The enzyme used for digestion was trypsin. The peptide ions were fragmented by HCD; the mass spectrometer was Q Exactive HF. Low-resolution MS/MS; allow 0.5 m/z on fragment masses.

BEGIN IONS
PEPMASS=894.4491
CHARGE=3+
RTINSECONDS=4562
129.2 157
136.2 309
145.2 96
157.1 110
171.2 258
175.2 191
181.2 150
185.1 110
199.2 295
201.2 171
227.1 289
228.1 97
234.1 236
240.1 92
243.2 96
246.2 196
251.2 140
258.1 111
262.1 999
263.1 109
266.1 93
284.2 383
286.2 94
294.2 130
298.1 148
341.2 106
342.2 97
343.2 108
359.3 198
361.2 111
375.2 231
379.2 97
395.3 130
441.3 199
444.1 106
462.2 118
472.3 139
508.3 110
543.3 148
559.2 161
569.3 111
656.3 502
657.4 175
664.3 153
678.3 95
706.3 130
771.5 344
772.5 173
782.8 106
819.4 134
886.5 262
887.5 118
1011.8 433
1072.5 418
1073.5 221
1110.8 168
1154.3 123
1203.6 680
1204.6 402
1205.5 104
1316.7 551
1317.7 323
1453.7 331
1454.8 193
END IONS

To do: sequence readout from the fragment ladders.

Precursor: m/z 894.4491; charge: 3+; neutral mass: 2680.325 Da.

For the y series, read from the C-terminus and start from water plus a proton (19.018):
y1 175.2: +156.2 = R
y2 246.2: +71.0 = A
y3 359.3: +113.1 = L/I
y4 472.3: +113.0 = L/I
y5 543.3: +71.0 = A
y6 656.3: +113.0 = L/I
y7 771.5: +115.2 = D
y8 886.5: +115.0 = D
y9 1072.5: +186.0 = W
y10 1203.6: +131.1 = M
y11 1316.7: +113.1 = L/I
y12 1453.7: +137.0 = H
From the last y ion to the intact peptide (MH+): 1227.6 = a gap of unknown composition

b ladder (N-terminus first), start = proton (1.007):
b2 262.1: +261.1 = a gap (could be C(+57.02) + T, or F + N, or M(+15.99) + N, in either order)
b3 375.2: +113.1 = L/I
b4 462.2: +87.0 = S
b5 559.2: +97.0 = P

Across the two ladders, b 559.2 to the complement of y 1453.7: 669.4 = a gap of unknown composition

Partial sequence: <gap 261.1>LSP<gap 669.4>HLMWDDLALLAR. Mass does not tell L from I, so L stands for either.

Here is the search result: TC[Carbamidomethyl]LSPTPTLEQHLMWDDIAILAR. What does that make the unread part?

261.1 = TC[Carbamidomethyl] (calculated 261.078)
669.4 = TPTLEQ (calculated 669.333)
Total: 2680.335 Da calculated, 2680.325 Da from the precursor.

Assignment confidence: 99%
Ions assigned: 157.1 y1-H2O | 175.2 y1 | 234.1 a2 | 246.2 y2 | 262.1 b2 | 341.2 y3-H2O | 359.3 y3 | 375.2 b3 | 444.1 b4-H2O or y8++ | 462.2 b4 | 472.3 y4 | 543.3 y5 | 559.2 b5 | 656.3 y6 | 657.4 y6 M+1 | 771.5 y7 | 772.5 y7 M+1 | 886.5 y8 | 887.5 y8 M+1 | 1011.8 y17++ | 1072.5 y9 | 1073.5 y9 M+1 | 1110.8 y19++ | 1154.3 y20++ | 1203.6 y10 | 1204.6 y10 M+1 | 1316.7 y11 | 1317.7 y11 M+1 | 1453.7 y12 | 1454.8 y12 M+1